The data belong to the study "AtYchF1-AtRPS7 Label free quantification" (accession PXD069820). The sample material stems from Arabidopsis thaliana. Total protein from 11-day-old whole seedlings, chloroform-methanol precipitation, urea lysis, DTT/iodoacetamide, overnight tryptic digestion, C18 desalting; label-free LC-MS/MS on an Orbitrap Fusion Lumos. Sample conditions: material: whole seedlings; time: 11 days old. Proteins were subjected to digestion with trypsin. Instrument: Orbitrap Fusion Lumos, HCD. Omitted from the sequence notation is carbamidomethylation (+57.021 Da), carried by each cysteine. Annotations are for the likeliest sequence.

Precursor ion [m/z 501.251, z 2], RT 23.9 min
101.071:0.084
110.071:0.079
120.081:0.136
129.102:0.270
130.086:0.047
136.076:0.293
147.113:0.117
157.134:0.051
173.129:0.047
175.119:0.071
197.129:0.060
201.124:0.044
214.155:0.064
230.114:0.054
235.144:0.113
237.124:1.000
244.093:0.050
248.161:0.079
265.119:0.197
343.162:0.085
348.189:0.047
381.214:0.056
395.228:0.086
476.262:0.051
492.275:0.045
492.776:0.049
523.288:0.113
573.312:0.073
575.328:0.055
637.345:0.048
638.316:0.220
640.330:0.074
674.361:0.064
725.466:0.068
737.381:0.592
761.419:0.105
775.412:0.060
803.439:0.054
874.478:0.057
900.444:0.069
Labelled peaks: 237.124 a2; 737.381 y6; 136.076 Imm-Y; 129.102 y1-H2O; 638.316 y5; 265.119 b2; 120.081 Imm-F; 147.113 y1; 523.288 y4; 395.228 y3; 343.162 int(VDQ); 101.071 Imm-Q; 248.161 y2; 900.444 y7; 244.093 int(DQ); 130.086 y1-NH3
Likeliest peptide: TYVDQFTK (high)
Modified residues: none
Molecular formula: C46H68N10O15
Intensity explained: 70%
Cleavages seen: 7 of 7
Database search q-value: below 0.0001
Measured neutral mass: 1000.487 Da
Order taken from the database: none
Further peaks fit a co-eluting peptide: KAIDVPFGR, charge 2, m/z 501.79; its peaks: 175.119 y1; 476.262 y4; 575.328 y5; 803.439 y7; 874.478 y8